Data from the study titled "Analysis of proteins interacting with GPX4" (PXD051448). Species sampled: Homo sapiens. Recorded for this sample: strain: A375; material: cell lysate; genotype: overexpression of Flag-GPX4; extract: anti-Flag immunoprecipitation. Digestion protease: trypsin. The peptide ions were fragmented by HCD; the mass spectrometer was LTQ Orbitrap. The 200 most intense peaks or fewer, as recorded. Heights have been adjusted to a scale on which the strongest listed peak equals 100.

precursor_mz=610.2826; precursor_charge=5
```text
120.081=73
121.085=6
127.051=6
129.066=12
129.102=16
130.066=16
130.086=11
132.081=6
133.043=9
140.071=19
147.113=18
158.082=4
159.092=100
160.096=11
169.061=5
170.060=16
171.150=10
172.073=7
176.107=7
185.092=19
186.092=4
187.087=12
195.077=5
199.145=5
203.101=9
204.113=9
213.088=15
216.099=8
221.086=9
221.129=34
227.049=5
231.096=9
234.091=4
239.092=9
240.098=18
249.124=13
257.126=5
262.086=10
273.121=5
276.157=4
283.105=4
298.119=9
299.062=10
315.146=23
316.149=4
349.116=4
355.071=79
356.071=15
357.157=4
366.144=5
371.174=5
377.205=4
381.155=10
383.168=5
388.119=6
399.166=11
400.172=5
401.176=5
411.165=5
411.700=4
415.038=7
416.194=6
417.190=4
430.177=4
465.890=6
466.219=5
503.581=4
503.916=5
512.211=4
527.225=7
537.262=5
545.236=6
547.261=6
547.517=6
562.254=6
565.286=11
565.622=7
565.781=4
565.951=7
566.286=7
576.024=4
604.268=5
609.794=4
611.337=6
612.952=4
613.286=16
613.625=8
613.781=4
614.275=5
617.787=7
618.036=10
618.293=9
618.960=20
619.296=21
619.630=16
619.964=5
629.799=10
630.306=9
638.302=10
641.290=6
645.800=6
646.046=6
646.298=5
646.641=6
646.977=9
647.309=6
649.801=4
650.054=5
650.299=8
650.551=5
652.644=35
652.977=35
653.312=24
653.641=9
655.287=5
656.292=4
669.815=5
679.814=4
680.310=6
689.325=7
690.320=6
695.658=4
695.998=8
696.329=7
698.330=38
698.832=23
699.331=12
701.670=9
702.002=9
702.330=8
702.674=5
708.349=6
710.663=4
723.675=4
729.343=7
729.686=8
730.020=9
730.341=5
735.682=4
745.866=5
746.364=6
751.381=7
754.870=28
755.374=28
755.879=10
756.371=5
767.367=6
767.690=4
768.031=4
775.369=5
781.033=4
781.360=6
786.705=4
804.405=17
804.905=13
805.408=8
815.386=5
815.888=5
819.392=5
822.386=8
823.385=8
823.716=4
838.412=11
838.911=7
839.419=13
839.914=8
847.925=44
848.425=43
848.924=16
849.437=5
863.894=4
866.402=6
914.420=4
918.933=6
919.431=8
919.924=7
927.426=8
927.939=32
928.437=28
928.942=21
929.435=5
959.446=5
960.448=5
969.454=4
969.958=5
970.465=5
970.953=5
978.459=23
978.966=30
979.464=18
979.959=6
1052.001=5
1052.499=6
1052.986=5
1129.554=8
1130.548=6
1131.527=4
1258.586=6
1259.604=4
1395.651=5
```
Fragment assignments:
147.113 → y1 +K
276.157 → y2 +E
377.205 → y3 +T
708.349 → y5 +H[+57.0215]H
822.386 → y6 +N
411.700 → y6++
959.446 → y7 +H
1129.554 → y9 +GL
565.286 → y9++
1258.586 → y10 +E
629.799 → y10++
1395.651 → y11 +H
698.330 → y11++
465.890 → y11+++
754.870 → y12++ +L
503.581 → y12+++
804.405 → y13++ +V
847.925 → y14++ +S
927.939 → y15++ +C[+57.0215]
618.960 → y15+++
978.459 → y16++ +T
652.644 → y16+++
1052.001 → y17++ +F
701.670 → y17+++
231.096 → b2 +ET
545.236 → b4 +WQ
129.102 → y1-H2O
130.086 → y1-NH3
130.066 → y2-NH3++
249.124 → y4-NH3++
689.325 → y11-H2O++
745.866 → y12-H2O++
746.364 → y12-NH3++
839.419 → y14-NH3++
918.933 → y15-H2O++
919.431 → y15-NH3++
969.454 → y16-H2O++
213.088 → b2-H2O
399.166 → b3-H2O
527.225 → b4-H2O
655.287 → b5-H2O
203.101 → a2
172.073 → int. GN
216.099 → int. NT
234.091 → int. TC[+57.0215]-CO
257.126 → int. QQ
262.086 → int. TC[+57.0215]
273.121 → int. GNT
315.146 → int. WQ
349.116 → int. TC[+57.0215]S
401.176 → int. QGNT
416.194 → int. TWQ
120.081 → imm. F
133.043 → imm. C(cam)
159.092 → imm. W
121.085 → imm. F iso1
160.096 → imm. W iso1
316.149 → int. WQ iso1
400.172 → b3-H2O iso1
503.916 → y12+++ iso1
619.296 → y15+++ iso1
619.630 → y15+++ iso2
619.964 → y15+++ iso3
630.306 → y10++ iso1
652.977 → y16+++ iso1
653.312 → y16+++ iso2
656.292 → b5-H2O iso1
698.832 → y11++ iso1
699.331 → y11++ iso2
702.002 → y17+++ iso1
702.330 → y17+++ iso2
755.374 → y12++ iso1
755.879 → y12++ iso2
804.905 → y13++ iso1
805.408 → y13++ iso2
823.385 → y6 iso1
839.914 → y14-NH3++ iso1
848.425 → y14++ iso1
848.924 → y14++ iso2
928.437 → y15++ iso1
928.942 → y15++ iso2
929.435 → y15++ iso3
960.448 → y7 iso1
969.958 → y16-H2O++ iso1
970.465 → y16-H2O++ iso2
978.966 → y16++ iso1
979.464 → y16++ iso2
979.959 → y16++ iso3
1052.499 → y17++ iso1
1130.548 → y9 iso1
Candidates:
1. ETWQQGNTFTC[+57.0215]SVLHEGLHNH[+57.0215]HTEK (prob. 0.30)
2. ETWQQGNTFTC[+57.0215]SVLHEGLHNHH[+57.0215]TEK (prob. 0.30)
3. ETWQQGNTFTC[+57.0215]SVLHEGLHNHHTE[+57.0215]K (prob. 0.10)
Precursor neutral mass: 3046.377 Da